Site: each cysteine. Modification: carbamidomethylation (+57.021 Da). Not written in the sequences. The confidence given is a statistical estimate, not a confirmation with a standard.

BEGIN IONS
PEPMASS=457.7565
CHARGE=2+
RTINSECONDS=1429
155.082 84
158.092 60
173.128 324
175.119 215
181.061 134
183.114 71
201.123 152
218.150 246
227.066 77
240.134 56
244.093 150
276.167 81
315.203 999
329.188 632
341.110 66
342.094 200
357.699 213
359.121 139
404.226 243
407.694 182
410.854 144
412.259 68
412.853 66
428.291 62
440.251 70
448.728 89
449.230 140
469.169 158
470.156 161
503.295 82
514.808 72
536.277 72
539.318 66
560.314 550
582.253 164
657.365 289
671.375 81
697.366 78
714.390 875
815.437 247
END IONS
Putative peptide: VTGPGVQTR (confidence 0.99)
PTMs: none
Formula: C38H67N13O13
Calculated mass: 913.4981 Da
Mass error: +0.3 ppm
Share of listed intensity explained: 54%
Bonds covered: 8 of 8
Taxon: Pseudomonas aeruginosa
Precursor neutral mass: 913.498 Da
Ions assigned: 714.390 = y7, 329.188 = y6^2+, 560.314 = y5, 173.128 = a2, 657.365 = y6, 815.437 = y8, 404.226 = y3, 175.119 = y1, 357.699 = y7^2+, 201.123 = b2, 155.082 = int. GP, 503.295 = y4, 276.167 = y2, 697.366 = y7-17, 183.114 = b2-18, 158.092 = y1-17, 240.134 = b3-18

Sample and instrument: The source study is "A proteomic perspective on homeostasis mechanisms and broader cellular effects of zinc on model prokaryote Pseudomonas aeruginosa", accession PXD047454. Source species: Pseudomonas aeruginosa PAO1. Sample conditions: material: cells; medium: M9 minimal medium; time: 16 h (mid-log phase). The proteins had been digested by trypsin. Instrument | Q Exactive.